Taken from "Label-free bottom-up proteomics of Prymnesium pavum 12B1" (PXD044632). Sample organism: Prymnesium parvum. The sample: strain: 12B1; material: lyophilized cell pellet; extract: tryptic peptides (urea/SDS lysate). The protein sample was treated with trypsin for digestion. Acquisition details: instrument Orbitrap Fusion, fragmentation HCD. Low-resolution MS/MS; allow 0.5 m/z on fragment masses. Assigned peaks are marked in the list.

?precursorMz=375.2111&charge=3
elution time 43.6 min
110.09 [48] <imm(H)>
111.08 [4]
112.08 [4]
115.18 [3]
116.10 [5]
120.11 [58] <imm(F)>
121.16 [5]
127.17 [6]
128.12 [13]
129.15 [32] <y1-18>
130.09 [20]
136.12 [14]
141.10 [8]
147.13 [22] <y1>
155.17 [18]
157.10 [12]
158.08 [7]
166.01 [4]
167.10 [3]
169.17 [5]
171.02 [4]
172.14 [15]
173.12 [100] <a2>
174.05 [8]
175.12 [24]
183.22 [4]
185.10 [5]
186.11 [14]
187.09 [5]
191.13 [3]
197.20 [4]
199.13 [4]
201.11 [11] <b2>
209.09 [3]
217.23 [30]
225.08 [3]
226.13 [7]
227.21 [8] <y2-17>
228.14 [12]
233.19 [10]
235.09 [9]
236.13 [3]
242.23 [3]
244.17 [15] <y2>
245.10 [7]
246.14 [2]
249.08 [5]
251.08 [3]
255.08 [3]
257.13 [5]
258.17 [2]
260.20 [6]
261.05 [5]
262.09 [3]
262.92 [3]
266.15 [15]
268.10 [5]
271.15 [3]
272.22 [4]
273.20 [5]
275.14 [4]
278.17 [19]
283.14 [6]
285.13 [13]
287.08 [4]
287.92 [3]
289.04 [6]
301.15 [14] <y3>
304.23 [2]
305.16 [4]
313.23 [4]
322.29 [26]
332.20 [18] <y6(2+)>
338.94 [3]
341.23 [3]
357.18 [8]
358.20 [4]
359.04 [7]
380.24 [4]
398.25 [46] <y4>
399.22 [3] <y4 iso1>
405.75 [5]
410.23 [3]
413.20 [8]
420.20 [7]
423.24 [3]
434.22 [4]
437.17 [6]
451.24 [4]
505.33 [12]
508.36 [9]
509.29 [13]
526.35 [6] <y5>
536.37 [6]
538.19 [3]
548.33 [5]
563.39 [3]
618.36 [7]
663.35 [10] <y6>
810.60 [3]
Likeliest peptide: SILFHQPGPK [secure]
PTMs: none | Chemical formula: C53H82N14O13 | Calculated mass: 1122.6186 Da | Explained intensity: 40% | Bonds covered: 7 of 9 | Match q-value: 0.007 | Protein's organism: Prymnesium parvum | Stretches of unproven order: S1-I2, L3-F4